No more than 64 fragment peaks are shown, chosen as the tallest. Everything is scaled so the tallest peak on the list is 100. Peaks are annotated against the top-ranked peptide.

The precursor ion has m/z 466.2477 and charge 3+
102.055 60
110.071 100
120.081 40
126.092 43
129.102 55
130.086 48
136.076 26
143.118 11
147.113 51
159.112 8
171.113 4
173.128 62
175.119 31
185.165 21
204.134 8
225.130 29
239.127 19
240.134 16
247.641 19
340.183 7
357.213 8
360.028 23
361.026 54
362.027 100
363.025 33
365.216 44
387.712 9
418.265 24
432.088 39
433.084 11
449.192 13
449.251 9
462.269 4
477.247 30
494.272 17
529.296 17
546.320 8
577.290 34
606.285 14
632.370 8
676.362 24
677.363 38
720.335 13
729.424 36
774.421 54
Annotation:
  147.113 y1+
  159.112 y3++
  418.265 y4+
  546.320 y5+
  677.363 y6+
  774.421 y7+
  387.712 y7++
  171.113 b1+
  357.213 b3+
  494.272 b4+
  247.641 b4++
  129.102 y1-H2O+
  130.086 y1-NH3+
  529.296 y5-NH3+
  240.134 b2-H2O+
  340.183 b3-NH3+
  477.247 b4-NH3+
  239.127 b4-NH3++
  606.285 b5-NH3+
  143.118 a1+
  102.055 immonium E
  110.071 immonium H
Rank 1: (ac)-KSVHEPMQTGLK (prob. 0.90)
Matched intensity: 47%
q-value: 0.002
Precursor neutral mass: 1395.721 Da

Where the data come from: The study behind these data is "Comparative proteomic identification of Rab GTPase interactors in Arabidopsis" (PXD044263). organism=Arabidopsis thaliana. The sample: strain: Col-0; material: roots; treatment: naphthyl acetic acid; dose: 5 µM; time: 3 days after treatment (17 days growth); medium: 0.3x Murashige and Skoog, 1% sucrose, liquid; extract: anti-GFP co-immunoprecipitation of crosslinked microsomes. Cleaved with trypsin. Mass spectrometer: Q Exactive.